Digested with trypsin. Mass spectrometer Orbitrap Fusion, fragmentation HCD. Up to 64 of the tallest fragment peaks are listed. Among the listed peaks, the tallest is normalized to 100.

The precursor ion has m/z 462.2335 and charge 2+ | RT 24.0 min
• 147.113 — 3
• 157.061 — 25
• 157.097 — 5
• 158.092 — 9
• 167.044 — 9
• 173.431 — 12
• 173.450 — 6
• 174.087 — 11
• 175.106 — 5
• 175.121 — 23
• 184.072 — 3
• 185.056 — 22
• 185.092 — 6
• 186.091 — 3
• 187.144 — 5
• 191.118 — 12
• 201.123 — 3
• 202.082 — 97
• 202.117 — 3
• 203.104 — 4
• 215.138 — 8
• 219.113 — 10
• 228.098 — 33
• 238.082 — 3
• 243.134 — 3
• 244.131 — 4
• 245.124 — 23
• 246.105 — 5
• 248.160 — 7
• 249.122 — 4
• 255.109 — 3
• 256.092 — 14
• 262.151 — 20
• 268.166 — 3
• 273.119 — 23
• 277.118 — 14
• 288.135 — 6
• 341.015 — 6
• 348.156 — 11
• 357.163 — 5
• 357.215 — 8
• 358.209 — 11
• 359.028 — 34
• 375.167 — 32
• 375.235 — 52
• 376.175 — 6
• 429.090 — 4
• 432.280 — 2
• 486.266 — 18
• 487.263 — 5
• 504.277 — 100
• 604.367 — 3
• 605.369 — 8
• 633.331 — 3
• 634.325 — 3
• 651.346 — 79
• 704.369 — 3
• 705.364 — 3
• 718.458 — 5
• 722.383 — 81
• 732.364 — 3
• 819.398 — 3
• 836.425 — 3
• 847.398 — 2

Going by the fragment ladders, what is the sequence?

The precursor at m/z 462.2335, charge 2+, has a neutral mass of 922.452 Da.

y series, read from the C-terminus, starting from water plus a proton (19.018):
y1 175.121: +156.103 = R
y2 262.151: +87.030 = S
y3 375.235: +113.084 = L/I
y4 504.277: +129.042 = E
y5 651.346: +147.069 = F
y6 722.383: +71.037 = A
y7 836.425: +114.042 = N
What is left from the last y ion to MH+: 87.03 = S

In the b series, reading runs from the N-terminus and begins at a proton (1.007):
b2 202.082: +201.075 = tentatively N + S, order unknown
b3 273.119: +71.037 = A

The match is the peptide SNAFEISR. Its calculated mass is 922.451 Da. Note that the steps do not separate L from I.

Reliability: 99%
Peak annotations:
y(1)-NH3	158.092
a(2)	174.087
y(1)	175.121
b(2)-H2O	184.072
b(2)-NH3	185.056
int AF-CO	191.118
int IS	201.123
b(2)	202.082
int EI-CO	215.138
int AF	219.113
int EI	243.134
y(4)-NH3++	244.131
a(3)	245.124
int FE-CO	249.122
b(3)-H2O	255.109
b(3)-NH3	256.092
y(2)	262.151
b(3)	273.119
int FE	277.118
int AFE	348.156
y(3)-NH3	358.209
y(3)	375.235
y(4)-H2O	486.266
y(4)	504.277
y(5)-H2O	633.331
y(5)-NH3	634.325
y(5)	651.346
y(6)-H2O	704.369
y(6)-NH3	705.364
y(6)	722.383
y(7)-NH3	819.398
y(7)	836.425